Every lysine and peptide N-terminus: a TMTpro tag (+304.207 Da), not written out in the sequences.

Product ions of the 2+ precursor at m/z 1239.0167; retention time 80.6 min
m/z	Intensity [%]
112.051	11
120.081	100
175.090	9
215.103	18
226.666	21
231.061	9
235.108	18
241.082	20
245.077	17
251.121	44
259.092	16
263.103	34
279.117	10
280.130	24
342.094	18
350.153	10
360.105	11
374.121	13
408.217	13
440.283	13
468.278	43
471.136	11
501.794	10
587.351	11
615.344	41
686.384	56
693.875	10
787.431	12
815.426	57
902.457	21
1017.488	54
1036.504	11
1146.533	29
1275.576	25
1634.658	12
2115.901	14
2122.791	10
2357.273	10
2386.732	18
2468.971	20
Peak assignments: 280.130 y2 +FN, 468.278 b1 +Y, 615.344 b2 +F, 686.384 b3 +A, 815.426 b4 +E, 902.457 b5 +S, 1017.488 b6 +D, 1146.533 b7 +E, 1275.576 b8 +E, 1634.658 b11 +EDD, 263.103 y2-NH3, 440.283 a1, 587.351 a2, 787.431 a4, 215.103 internal DV, 231.061 internal DD, 241.082 internal EE-H2O, 245.077 internal DE, 251.121 internal MF-CO, 259.092 internal EE, 279.117 internal MF, 342.094 internal EDD-H2O, 350.153 internal FAM, 360.105 internal EDD, 374.121 internal DEE, 120.081 immonium F
Proposed peptide: YFAESDEEEDDVDFAMFN [confident]
Molecular formula: C103[13C]7H150N20[15N]2O41S | Calculated mass: 2476.0225 Da | Share of listed intensity explained: 79% | Bond coverage: 10 of 17 | Taxon: Homo sapiens | Measured neutral mass: 2476.019 Da | Order not fixed by the main ion series: E9-D11, V12-M16, F17-N18

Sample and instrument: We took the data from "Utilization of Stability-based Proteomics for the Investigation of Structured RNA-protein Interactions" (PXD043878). Material from Homo sapiens was analysed. Digestion: trypsin. Precursors were fragmented using HCD; instrument: Orbitrap Exploris 480.